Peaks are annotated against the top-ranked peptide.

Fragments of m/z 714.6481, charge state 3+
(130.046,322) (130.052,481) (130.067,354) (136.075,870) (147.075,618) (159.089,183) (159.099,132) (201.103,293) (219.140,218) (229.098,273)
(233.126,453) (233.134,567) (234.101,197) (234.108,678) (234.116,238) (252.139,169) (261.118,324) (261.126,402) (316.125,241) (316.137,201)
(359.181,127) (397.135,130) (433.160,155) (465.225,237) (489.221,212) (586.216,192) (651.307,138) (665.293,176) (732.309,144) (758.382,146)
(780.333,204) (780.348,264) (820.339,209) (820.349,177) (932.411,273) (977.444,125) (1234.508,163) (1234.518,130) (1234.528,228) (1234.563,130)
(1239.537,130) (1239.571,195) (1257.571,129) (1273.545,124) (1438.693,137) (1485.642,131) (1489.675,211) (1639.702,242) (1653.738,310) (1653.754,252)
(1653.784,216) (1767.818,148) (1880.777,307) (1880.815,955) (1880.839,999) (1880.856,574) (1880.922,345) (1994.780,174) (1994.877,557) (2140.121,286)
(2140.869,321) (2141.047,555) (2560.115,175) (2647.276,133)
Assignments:
y1-NH3+	130.05
imm. Y	136.08
y1+	147.08
imm. W	159.09
a2+	233.13
y2+	234.11
b2+	261.13
int(PAM(ox))	316.14
b4+	489.22
y16-H2O++	932.41
y10+	1239.54
y12+	1485.64
y14+	1653.74
Shortlist:
1. YPPMPAM(ox)VPHHGFEDWSQ - 0.85
Molecular formula: C98H132N24O27S2
Precursor error: +4.2 ppm
Matched intensity: 27%
Cleavages seen: 6 of 17
Measured neutral mass: 2140.922 Da
Order taken from the database: Y1-P2, P3-M4, P5-A6, M7-V8, P9-W16

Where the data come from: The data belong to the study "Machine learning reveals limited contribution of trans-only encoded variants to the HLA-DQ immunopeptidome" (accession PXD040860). Source organism: Homo sapiens. Experimental condition: run type: fraction series; strain: IHW09063; material: HLA-homozygous B lymphoblastoid cells; medium: RPMI with 15% fetal bovine serum and sodium pyruvate; extract: HLA-DQ-bound peptides (SPVL3 antibody affinity eluate); fraction: RP-HPLC fraction 23. Keep in mind that nobody digested this sample with a protease before measuring it. Data acquired on TripleTOF 5600.